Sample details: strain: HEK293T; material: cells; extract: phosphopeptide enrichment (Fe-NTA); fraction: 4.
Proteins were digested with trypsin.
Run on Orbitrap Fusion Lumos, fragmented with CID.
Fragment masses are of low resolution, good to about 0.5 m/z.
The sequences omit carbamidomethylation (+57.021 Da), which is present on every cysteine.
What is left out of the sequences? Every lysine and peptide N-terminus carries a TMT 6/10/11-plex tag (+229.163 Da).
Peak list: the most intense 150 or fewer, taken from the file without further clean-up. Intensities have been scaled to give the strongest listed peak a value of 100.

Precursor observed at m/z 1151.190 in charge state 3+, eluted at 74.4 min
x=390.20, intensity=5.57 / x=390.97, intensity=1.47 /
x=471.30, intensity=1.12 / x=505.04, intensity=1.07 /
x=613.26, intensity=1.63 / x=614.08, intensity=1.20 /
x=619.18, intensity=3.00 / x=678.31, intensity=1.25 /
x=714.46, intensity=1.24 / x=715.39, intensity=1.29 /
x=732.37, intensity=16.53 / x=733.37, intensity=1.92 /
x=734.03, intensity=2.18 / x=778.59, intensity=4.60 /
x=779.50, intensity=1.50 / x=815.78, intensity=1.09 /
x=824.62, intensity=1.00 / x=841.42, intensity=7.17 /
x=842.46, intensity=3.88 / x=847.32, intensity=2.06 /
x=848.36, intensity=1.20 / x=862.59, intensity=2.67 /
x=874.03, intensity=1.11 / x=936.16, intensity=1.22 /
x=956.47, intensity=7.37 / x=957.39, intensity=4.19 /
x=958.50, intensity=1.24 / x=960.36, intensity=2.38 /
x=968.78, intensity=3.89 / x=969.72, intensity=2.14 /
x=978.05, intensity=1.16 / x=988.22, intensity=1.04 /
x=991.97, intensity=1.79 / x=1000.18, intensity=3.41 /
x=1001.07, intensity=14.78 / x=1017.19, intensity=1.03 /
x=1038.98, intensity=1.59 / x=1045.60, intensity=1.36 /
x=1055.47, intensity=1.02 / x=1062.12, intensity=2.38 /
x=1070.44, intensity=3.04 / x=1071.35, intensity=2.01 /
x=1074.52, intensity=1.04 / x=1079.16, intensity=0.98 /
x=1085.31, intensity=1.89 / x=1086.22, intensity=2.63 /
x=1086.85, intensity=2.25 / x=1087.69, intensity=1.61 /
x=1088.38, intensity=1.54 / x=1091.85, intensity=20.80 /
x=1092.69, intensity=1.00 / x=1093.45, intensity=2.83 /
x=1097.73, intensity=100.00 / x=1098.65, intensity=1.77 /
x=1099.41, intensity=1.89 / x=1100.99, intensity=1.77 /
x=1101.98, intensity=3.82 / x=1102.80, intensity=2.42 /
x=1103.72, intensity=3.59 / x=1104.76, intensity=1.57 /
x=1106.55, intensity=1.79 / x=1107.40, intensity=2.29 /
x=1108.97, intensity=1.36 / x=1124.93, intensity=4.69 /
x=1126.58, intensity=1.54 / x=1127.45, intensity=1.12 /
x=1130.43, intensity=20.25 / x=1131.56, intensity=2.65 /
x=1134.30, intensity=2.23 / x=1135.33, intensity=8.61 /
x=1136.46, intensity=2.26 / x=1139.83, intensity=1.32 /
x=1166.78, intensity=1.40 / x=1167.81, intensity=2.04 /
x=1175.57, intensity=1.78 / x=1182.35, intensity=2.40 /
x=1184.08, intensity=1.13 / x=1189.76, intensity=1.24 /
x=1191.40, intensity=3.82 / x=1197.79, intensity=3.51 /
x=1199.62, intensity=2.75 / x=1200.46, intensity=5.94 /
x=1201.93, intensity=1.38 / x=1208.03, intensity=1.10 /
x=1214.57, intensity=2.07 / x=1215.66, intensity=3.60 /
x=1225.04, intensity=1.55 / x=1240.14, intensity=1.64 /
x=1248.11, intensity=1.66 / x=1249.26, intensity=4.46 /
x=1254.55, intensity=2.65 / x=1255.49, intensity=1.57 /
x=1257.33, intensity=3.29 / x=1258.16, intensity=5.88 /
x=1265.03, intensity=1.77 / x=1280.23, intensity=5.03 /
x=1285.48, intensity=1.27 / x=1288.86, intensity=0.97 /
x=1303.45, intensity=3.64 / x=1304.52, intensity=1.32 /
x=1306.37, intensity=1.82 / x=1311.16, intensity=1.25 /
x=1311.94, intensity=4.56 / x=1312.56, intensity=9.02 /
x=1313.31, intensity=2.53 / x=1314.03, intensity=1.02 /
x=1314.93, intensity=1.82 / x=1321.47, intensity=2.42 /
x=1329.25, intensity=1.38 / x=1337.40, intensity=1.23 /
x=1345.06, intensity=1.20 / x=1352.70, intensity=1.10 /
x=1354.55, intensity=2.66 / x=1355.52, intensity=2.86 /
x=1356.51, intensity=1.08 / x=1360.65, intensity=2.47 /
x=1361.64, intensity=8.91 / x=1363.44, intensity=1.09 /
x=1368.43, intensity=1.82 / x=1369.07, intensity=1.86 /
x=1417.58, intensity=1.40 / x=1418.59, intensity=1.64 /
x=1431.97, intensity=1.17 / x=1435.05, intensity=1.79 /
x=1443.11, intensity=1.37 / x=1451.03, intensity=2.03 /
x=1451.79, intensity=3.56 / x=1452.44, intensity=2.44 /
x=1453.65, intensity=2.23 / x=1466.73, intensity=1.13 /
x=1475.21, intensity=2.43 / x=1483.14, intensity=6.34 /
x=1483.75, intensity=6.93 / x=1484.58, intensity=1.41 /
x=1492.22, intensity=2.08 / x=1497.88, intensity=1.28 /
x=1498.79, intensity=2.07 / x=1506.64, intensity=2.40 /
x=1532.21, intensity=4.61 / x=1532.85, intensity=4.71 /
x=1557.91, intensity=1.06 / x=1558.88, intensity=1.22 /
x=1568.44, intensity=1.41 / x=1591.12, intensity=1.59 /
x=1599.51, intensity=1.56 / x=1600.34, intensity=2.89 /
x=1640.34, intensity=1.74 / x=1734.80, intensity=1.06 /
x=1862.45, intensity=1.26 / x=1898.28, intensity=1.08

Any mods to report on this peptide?
The answer is yes: oxidation on M16 and phosphorylation on S22.

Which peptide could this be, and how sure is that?
- LQAALDDEEAGGRPAM[+15.9949]EPGNGS[+79.9663]LDLGGDSAGR [confident, 99%]

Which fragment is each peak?
390.20 -> y4, 619.18 -> y7, 732.37 -> y8, 733.37 -> y8 13C, 841.42 -> b6, 842.46 -> b6 13C, 847.32 -> y9, 848.36 -> y9 13C, 862.59 -> b15++, 956.47 -> b7, 957.39 -> b7 13C, 960.36 -> y10, 1070.44 -> y23-H3PO4++, 1135.33 -> y24-H3PO4++, 1197.79 -> b22-H3PO4++, 1199.62 -> y25-H3PO4++, 1200.46 -> y13-H3PO4, 1214.57 -> b9, 1311.94 -> b24-H3PO4++, 1355.52 -> y14, 1356.51 -> y14 13C, 1360.65 -> b24++, 1452.44 -> y15, 1483.75 -> y16-H3PO4, 1484.58 -> y16-H3PO4 13C

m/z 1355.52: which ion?
Peak at m/z 1355.52, assigned y14: the last 14 residues (GNGSLDLGGDSAGR), charge 1+.

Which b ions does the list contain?
b6, b7, b9, b15 and b24.